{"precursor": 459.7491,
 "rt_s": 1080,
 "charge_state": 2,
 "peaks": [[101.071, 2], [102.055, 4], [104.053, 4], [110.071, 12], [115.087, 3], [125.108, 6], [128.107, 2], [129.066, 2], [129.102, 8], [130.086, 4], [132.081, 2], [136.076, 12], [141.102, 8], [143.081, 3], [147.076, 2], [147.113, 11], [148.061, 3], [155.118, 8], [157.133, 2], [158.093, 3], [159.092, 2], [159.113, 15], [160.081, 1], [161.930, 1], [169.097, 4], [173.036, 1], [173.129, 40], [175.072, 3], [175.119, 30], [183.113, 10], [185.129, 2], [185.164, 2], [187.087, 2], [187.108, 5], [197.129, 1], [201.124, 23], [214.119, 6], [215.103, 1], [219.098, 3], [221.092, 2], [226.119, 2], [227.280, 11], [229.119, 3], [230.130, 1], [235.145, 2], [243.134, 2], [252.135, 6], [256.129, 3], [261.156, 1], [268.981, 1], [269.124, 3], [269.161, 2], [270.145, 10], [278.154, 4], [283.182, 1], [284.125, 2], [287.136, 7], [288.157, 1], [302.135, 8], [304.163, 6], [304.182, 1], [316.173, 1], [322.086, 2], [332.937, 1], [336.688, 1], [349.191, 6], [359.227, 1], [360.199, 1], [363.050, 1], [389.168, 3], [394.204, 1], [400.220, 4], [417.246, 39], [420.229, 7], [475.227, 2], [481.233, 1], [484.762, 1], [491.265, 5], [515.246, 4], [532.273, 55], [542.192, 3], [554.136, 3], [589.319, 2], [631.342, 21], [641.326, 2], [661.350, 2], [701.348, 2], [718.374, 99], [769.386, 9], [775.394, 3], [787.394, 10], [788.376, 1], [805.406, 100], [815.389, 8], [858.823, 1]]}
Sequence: LSSVDLER
ID confidence: near certain, 99%
Modifications: none
Calculated mass: 917.4818 Da
Error: +2.0 ppm
Explained intensity: 71%
Cleavages seen: 7 of 7
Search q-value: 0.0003
Observed mass: 917.484 Da
Stretches of unproven order: none
Annotated peaks:
  102.055 imm. E
  147.076 int(SS-CO)
  158.093 y1-NH3
  159.113 int(SV-CO)
  169.097 int(SV-H2O)
  173.129 a2
  175.072 int(SS)
  175.119 y1
  183.113 b2-H2O
  187.108 int(SV)
  201.124 b2
  215.103 int(VD)
  229.119 int(DL)
  243.134 int(LE)
  270.145 b3-H2O
  284.125 int(SVD-H2O)
  287.136 y2-NH3
  288.157 b3
  302.135 int(SVD)
  304.163 y2
  316.173 y5++
  389.168 int(SSVD)
  394.204 y7-H2O++
  400.220 y3-NH3
  417.246 y3
  515.246 y4-NH3
  532.273 y4
  631.342 y5
  701.348 y6-NH3
  718.374 y6
  787.394 y7-H2O
  788.376 y7-NH3
  805.406 y7

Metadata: The sample was digested using trypsin. The experiment used HCD for fragmentation.